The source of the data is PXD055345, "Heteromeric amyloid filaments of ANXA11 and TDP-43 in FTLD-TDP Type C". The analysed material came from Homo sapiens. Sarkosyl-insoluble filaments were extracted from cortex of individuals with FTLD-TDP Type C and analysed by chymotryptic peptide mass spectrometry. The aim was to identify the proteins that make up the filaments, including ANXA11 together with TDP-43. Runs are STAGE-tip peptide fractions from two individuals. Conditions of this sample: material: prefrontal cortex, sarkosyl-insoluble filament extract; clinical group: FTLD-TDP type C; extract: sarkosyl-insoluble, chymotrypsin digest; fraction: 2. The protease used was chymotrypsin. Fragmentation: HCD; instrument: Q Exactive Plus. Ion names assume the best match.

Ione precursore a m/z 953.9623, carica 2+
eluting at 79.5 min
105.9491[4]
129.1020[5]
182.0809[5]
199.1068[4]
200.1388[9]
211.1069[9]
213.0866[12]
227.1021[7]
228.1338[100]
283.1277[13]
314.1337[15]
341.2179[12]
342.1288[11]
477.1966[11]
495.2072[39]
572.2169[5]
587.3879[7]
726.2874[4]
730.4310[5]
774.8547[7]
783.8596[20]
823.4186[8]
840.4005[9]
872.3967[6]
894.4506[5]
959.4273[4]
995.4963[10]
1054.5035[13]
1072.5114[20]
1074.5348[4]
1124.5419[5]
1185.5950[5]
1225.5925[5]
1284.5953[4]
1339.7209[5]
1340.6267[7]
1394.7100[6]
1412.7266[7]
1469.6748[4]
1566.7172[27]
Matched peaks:
- 182.0809: y(1)+ +Y
- 283.1277: y(2)+ +T
- 495.2072: y(4)+ +PD
- 823.4186: y(7)+ +KSL
- 894.4506: y(8)+ +A
- 995.4963: y(9)+ +T
- 1124.5419: y(10)+ +E
- 1225.5925: y(11)+ +T
- 1340.6267: y(12)+ +D
- 1469.6748: y(13)+ +E
- 1566.7172: y(14)+ +P
- 783.8596: y(14)++
- 840.4005: y(15)++ +L
- 228.1338: b(2)+ +IN
- 341.2179: b(3)+ +L
- 1412.7266: b(13)+
- 477.1966: y(4)-H2O+
- 774.8547: y(14)-H2O++
- 211.1069: b(2)-NH3+
- 1394.7100: b(13)-H2O+
- 200.1388: a(2)+
- 199.1068: internal PE-CO
- 213.0866: internal PD
- 227.1021: internal PE
- 314.1337: internal PDT
- 342.1288: internal PED
- 572.2169: internal PEDTE
Call: INLPEDTETAKSLPDTY 0.99
Formula: C83H131N19O32 | Calculated monoisotopic mass: 1905.9208 Da | Precursor mass error: -5.6 ppm | Explained intensity: 82% | Cleavages seen: 12 of 16 | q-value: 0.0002 | Species: Homo sapiens | Stretches of unproven order: I1-N2, K11-L13, P14-D15